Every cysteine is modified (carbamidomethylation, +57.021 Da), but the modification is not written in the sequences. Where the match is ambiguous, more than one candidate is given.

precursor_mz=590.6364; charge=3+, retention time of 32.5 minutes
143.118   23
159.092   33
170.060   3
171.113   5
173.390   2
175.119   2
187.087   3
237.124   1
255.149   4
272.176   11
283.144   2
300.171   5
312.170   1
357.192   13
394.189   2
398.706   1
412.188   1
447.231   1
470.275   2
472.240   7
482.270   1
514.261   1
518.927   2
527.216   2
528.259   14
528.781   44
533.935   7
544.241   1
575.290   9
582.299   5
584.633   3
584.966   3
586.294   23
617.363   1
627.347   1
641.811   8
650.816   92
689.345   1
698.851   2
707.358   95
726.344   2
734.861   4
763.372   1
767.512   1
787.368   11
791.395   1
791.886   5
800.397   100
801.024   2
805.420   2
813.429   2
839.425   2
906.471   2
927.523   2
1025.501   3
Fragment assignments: y1 175.12; y4 447.23; y5 575.29; y7 787.37; y7++ 394.19; y8++ 472.24; y9++ 528.78; y10++ 586.29; y11++ 650.82; y12++ 707.36; y13++ 800.40; y13+++ 533.94; b2 171.11; b3 357.19; b4 470.28; y11-H2O++ 641.81; y12-NH3++ 698.85; y13-H2O++ 791.40; y13-NH3++ 791.89; a2 143.12; precursor-H2O+++ 584.63; precursor-NH3+++ 584.97; internal-IW-CO 272.18; internal-IW 300.17; internal-DLRP 482.27; internal-EDLR 514.26; internal-WLED 544.24; imm(W) 159.09
Possible peptides:
1. GIWLEDLRPDQSGQR	high, 99%
Mods: none; Explained intensity: 88%; Backbone bonds with an ion: 10 of 14; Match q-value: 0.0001; Protein: DNA-directed RNA polymerase subunit beta' (rpoC, A0A0D8FX28); Location: 892-906; Protein's organism: Ferrimicrobium acidiphilum; Precursor neutral mass: 1768.887 Da

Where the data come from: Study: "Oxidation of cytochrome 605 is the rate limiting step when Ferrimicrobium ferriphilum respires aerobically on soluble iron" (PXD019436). Species: Ferrimicrobium acidiphilum DSM 19497. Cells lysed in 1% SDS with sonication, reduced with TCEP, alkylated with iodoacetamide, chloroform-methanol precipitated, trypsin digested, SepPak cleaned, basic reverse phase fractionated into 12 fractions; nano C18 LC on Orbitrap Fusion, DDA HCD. Sample details: run type: fraction series; strain: DSM 19497; material: cells; fraction: basic reverse phase fraction 10. The peptides result from digestion with trypsin. Data were collected with HCD fragmentation on Orbitrap Fusion.